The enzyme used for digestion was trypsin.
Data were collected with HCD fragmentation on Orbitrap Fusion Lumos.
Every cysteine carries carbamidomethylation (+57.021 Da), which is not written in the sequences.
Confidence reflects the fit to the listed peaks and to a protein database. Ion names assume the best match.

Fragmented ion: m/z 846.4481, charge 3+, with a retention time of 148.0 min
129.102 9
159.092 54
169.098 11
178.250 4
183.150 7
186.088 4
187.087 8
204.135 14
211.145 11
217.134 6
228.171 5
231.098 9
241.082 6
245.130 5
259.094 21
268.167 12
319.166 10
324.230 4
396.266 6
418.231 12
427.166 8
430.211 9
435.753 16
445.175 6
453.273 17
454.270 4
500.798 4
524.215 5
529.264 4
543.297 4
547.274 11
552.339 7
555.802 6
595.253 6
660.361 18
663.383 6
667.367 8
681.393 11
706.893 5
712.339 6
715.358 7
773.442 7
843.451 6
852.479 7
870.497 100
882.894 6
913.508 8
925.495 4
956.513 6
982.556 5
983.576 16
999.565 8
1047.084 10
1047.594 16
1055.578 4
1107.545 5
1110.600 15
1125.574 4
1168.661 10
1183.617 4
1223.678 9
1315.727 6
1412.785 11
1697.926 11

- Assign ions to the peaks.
  204.135 is y2 +GK, 319.166 is y3 +D, 418.231 is y4 +V, 547.274 is y5 +E, 660.361 is y6 +L, 773.442 is y7 +L, 870.497 is y8 +P, 435.753 is y8^2, 983.576 is y9 +L, 1168.661 is y11 +GQ, 1315.727 is y12 +F, 1412.785 is y13 +P, 706.893 is y13^2, 1697.926 is y16 +PST, 913.508 is y17^2 +K, 1047.084 is y20^2 +PAV, 259.094 is b2 +EE, 445.175 is b3 +W, 712.339 is b6 +PAV, 1125.574 is b10, 129.102 is y1-H2O, 529.264 is y5-H2O, 852.479 is y8-H2O, 241.082 is b2-H2O, 427.166 is b3-H2O, 524.215 is b4-H2O, 595.253 is b5-H2O, 1107.545 is b10-H2O, 231.098 is a2, 169.098 is int(PA), 183.150 is int(LP-CO), 186.088 is int(GQ), 211.145 is int(LP), 217.134 is int(PF-CO), 228.171 is int(VK), 245.130 is int(PF), 268.167 is int(PAV), 324.230 is int(LPL), 430.211 is int(PFGQ), 453.273 is int(PLLE), 543.297 is int(PFGQL), 552.339 is int(PLLEV), 667.367 is int(PLLEVD), 159.092 is imm W, 1047.594 is y20^2 13C

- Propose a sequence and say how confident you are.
  EEWPAVKPSTPFGQLPLLEVDGK - 99%

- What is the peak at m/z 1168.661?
  The annotation at m/z 1168.661 is y11, which stands for the last 11 residues (GQLPLLEVDGK), charge 1+.

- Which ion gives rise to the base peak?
  Peak at m/z 870.497, assigned y8: the last 8 residues (PLLEVDGK), charge 1+.

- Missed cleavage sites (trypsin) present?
  None.